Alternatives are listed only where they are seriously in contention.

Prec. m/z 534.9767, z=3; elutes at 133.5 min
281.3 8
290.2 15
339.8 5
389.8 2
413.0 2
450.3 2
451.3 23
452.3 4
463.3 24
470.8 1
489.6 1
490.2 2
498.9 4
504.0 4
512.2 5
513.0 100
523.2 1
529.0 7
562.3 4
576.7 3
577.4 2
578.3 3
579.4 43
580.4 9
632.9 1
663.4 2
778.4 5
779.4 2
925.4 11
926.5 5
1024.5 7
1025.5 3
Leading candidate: [TMTpro]-NIMDFVQK[TMTpro]
Probability correct: 0.99
Modifications: a TMTpro tag on the N-terminus and a TMTpro tag on K8 | Calculated mass: 1601.9096 Da | Intensity explained: 88% | Backbone bonds with an ion: 5 of 7 | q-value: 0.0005 | From protein: Tetraspanin-15 (TSPAN15, O95858) | Position in protein: 143-150 | Protein's organism: Homo sapiens | Residues the ladder does not order: N1-M3
Annotated peaks:
281.3 8 unknown
290.2 15 y2++
339.8 5 y3++
389.8 2 unknown
413.0 2 unknown
450.3 2 unknown
451.3 23 y1
452.3 4 y1 M+1
463.3 24 b5++
470.8 1 unknown
489.6 1 unknown
490.2 2 unknown
498.9 4 unknown
504.0 4 unknown
512.2 5 unknown
513.0 100 b6++
523.2 1 unknown
529.0 7 parent-H2O+++
562.3 4 y2-NH3
576.7 3 b7++
577.4 2 unknown
578.3 3 unknown
579.4 43 y2
580.4 9 y2 M+1
632.9 1 unknown
663.4 2 b3
778.4 5 b4
779.4 2 b4 M+1
925.4 11 b5
926.5 5 b5 M+1
1024.5 7 b6
1025.5 3 b6 M+1

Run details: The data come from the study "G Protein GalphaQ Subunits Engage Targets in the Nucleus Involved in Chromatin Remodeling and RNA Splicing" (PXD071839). The biological material was derived from Homo sapiens. Proteins were proteolysed with trypsin. Run on Orbitrap Fusion, fragmented with CID. Fragments were measured at unit resolution, so match them within 0.5 m/z.